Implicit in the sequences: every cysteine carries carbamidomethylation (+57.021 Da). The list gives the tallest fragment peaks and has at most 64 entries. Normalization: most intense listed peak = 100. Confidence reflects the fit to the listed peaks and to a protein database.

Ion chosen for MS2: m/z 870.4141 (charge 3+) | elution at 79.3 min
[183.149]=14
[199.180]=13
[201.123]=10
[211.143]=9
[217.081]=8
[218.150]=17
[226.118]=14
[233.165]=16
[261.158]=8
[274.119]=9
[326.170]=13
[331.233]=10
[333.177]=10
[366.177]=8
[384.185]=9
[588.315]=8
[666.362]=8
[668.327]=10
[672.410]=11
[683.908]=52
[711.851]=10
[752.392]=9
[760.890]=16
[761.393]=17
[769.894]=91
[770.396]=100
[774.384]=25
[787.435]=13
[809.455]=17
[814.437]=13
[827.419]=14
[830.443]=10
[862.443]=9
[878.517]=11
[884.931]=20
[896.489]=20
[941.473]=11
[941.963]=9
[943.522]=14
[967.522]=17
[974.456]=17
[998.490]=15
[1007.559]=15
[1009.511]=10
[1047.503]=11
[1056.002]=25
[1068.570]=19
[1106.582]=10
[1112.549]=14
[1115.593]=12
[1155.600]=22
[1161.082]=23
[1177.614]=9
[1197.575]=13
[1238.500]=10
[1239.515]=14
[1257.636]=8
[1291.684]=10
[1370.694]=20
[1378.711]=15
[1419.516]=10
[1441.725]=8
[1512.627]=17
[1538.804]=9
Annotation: 218.15 y2 +AK, 331.23 y3 +L, 672.41 y7, 787.44 y8 +D, 1177.61 y11 +DFK, 1291.68 y12 +N, 1378.71 y13 +S, 827.42 y15^2 +FQ, 884.93 y16^2 +D, 941.47 y17^2 +L, 998.49 y18^2 +N, 1056.00 y19^2 +D, 1112.55 y20^2 +L, 1161.08 y21^2 +P, 774.38 y21^3, 201.12 y2-NH3, 770.40 y8-NH3, 1047.50 y19-NH3^2, 326.17 int(PLD), 668.33 int(PLDNLD)
Putative peptide: SSNPLDNLDFQSNDFKDGVNALAK (confidence 90%)
Chemical formula: C112H173N31O41
Theoretical neutral mass: 2608.2405 Da
Precursor error: -7.7 ppm
Matched intensity: 36%
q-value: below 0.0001
Protein match: RNA transcription, translation and transport factor protein (100120630, A0A7M7G5L8)
Location: 118-141
Protein's organism: Nasonia vitripennis
Precursor neutral mass: 2608.220 Da

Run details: Source species: Nasonia vitripennis. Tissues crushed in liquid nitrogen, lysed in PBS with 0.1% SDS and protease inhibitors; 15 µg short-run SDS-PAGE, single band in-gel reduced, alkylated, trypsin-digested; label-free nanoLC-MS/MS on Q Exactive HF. enzyme=trypsin. Spectra from Q Exactive HF.